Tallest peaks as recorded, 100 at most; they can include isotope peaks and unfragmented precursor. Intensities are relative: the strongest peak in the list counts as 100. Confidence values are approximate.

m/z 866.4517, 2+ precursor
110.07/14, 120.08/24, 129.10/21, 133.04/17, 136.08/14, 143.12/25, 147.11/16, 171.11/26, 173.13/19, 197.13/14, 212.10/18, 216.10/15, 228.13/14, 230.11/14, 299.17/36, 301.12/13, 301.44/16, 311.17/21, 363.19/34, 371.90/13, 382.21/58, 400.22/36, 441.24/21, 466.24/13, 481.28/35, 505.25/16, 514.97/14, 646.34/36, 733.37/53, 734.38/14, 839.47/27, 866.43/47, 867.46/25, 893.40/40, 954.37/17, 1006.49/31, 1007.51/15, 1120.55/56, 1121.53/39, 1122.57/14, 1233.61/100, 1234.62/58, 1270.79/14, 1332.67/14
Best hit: AVQTVLNLC[Carbamidomethyl]SPSVTDK [confident]
Theoretical neutral mass: 1730.8873 Da
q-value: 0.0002
Protein match: V-type proton ATPase subunit a (tcirg1b, Q7ZVM7)
Residues: 297-312
Taxon: Danio rerio
Precursor neutral mass: 1730.889 Da
Stretches of unproven order: A1-V2, L6-N7, P11-V13, T14-D15
Fragment assignments:
y1-H2O 129.10
imm. C(cam) 133.04
a2 143.12
y1 147.11
b2 171.11
internal-QT-H2O 212.10
internal-VQ 228.13
internal-QT 230.11
b3 299.17
y3 363.19
b4-H2O 382.21
b4 400.22
b5-H2O 481.28
y6 646.34
y7 733.37
y8 893.40
y9 1006.49
y11 1233.61
y11 isotope 1234.62
y12 1332.67

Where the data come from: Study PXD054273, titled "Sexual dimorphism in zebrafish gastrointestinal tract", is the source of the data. Organism(s): Danio rerio. Sample details: material: gastrointestinal tract. Digestion protease: trypsin. Peptides were fragmented with HCD and the spectra were recorded on Q Exactive HF.